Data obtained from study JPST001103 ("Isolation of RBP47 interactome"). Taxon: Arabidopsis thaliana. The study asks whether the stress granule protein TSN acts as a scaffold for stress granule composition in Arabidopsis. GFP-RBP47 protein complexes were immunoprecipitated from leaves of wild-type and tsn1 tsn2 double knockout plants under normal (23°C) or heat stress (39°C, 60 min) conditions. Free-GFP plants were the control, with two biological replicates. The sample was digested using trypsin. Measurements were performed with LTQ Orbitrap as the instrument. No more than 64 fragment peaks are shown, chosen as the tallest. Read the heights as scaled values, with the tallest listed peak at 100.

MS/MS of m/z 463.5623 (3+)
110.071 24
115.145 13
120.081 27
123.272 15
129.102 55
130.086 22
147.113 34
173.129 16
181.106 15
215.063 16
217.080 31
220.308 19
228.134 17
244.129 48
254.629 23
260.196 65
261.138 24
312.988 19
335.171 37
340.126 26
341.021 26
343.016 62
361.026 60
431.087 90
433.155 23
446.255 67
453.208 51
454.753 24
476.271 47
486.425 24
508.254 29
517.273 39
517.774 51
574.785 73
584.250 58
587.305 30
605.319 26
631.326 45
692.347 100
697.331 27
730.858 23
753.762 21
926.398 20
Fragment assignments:
H immonium	110.071
y1-H2O	129.102
y1-NH3	130.086
y1	147.113
a2	173.129
y2	260.196
SHD internal	340.126
SETD internal	433.155
b4	453.208
y4	476.271
b5	584.250
y5-H2O	587.305
y5	605.319
y6	692.347
b6	697.331
Peptide call: LSHDMLSETDIK, 0.99
Modified residues: none | Formula: C58H97N15O22S | Explained intensity: 39% | Bonds covered: 7 of 11 | Residues the ladder does not order: L1-D4, T9-D10